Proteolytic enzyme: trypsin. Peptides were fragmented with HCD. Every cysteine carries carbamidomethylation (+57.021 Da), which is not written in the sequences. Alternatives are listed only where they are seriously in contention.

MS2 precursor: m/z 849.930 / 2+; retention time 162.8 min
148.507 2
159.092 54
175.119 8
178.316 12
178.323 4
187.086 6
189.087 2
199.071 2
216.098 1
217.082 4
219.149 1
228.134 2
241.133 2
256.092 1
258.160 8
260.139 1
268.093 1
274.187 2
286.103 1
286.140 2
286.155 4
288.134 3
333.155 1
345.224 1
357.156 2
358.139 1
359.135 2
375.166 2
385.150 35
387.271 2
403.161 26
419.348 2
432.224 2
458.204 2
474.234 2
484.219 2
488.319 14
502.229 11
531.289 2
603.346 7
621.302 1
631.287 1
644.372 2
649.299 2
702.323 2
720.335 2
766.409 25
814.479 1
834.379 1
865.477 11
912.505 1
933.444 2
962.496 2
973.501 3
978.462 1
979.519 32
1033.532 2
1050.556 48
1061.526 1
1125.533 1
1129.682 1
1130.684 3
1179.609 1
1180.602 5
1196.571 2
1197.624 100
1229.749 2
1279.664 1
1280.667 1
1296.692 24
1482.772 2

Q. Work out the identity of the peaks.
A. y1 +R (175.119) | y2 +V (274.187) | y3 +L (387.271) | y4 +T (488.319) | y5 +D (603.346) | y6 +Y (766.409) | y7 +V (865.477) | y8 +N (979.519) | y9 +A (1050.556) | y10 +F (1197.624) | y11 +V (1296.692) | y12 +W (1482.772) | b2 +DT (217.082) | b3 +W (403.161) | b4 +V (502.229) | b5 +F (649.299) | b6 +A (720.335) | b7 +N (834.379) | b8 +V (933.444) | y8-NH3 (962.496) | y9-NH3 (1033.532) | y10-H2O (1179.609) | y10-NH3 (1180.602) | y11-NH3 (1279.664) | b2-H2O (199.071) | b3-H2O (385.150) | b4-H2O (484.219) | b5-H2O (631.287) | b6-H2O (702.323) | a2 (189.087) | a3 (375.166) | a4 (474.234) | a5 (621.302) | WV-CO internal (258.160) | TW-CO internal (260.139) | WV internal (286.155) | TW internal (288.134) | FAN internal (333.155) | VFAN internal (432.224) | imm. W (159.092) | y11-NH3 isotope (1280.667)

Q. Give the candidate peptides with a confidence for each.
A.
* DTWVFANVYDTLVR (near certain)

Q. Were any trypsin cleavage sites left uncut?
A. The peptide contains none.

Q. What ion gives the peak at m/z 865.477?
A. The peak at m/z 865.477 is assigned to y7, which represents the last 7 residues (VYDTLVR), charge 1+.

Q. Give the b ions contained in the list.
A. b2, b3, b4, b5, b6, b7 and b8.